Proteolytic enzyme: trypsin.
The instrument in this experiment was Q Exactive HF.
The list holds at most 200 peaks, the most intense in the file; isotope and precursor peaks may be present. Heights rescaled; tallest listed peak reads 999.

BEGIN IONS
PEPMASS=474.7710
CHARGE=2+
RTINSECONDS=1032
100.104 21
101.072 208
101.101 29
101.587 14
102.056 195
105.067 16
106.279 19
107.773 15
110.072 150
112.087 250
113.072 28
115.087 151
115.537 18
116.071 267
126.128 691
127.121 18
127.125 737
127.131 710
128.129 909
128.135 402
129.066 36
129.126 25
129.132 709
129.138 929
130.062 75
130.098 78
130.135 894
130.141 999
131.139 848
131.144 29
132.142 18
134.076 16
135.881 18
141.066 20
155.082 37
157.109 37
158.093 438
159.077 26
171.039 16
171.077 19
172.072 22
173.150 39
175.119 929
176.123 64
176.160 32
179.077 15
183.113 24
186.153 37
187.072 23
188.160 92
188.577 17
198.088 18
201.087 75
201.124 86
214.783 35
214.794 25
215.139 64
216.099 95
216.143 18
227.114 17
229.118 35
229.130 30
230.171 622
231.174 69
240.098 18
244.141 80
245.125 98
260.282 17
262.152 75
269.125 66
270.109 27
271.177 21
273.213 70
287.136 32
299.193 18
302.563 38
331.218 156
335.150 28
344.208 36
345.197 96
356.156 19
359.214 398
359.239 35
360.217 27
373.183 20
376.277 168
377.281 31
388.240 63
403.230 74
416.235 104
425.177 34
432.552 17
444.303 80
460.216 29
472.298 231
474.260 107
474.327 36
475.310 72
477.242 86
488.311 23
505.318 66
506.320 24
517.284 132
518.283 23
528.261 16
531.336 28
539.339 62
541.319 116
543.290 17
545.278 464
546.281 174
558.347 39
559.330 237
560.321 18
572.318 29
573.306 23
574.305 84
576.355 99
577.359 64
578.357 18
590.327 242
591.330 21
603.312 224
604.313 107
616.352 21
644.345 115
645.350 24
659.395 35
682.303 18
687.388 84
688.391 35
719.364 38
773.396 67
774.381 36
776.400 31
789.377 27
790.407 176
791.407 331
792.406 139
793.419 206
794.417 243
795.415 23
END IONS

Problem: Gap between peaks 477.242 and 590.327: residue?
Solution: The difference is 113.085, which corresponds to leucine or isoleucine (L/I), residue mass 113.084.

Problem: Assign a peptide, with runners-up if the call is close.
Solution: (+229.16)-ELSGASR
Probability correct: 98%

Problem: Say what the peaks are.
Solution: 102.056 immonium E, 112.087 immonium R-NH3, 126.128 tag reporter, 127.121 tag reporter, 127.125 tag reporter, 127.131 tag reporter, 128.129 tag reporter, 128.135 tag reporter, 129.126 tag reporter, 129.132 tag reporter, 129.138 tag reporter, 130.135 tag reporter, 130.141 tag reporter, 131.139 tag reporter, 131.144 tag reporter, 132.142 tag reporter isotope, 157.109 y1-H2O, 158.093 y1-NH3, 175.119 y1, 176.123 y1 isotope, 198.088 int(SGA-H2O), 216.099 int(SGA), 230.171 whole tag, 231.174 whole tag isotope, 244.141 y2-H2O, 245.125 y2-NH3, 262.152 y2, 331.218 a1, 359.214 b1, 360.217 b1 isotope, 373.183 y4-NH3, 444.303 a2, 460.216 y5-NH3, 472.298 b2, 477.242 y5, 531.336 a3, 541.319 b3-H2O, 559.330 b3, 572.318 y6-H2O, 573.306 y6-NH3, 590.327 y6, 591.330 y6 isotope, 616.352 b4, 659.395 a5, 687.388 b5, 688.391 b5 isotope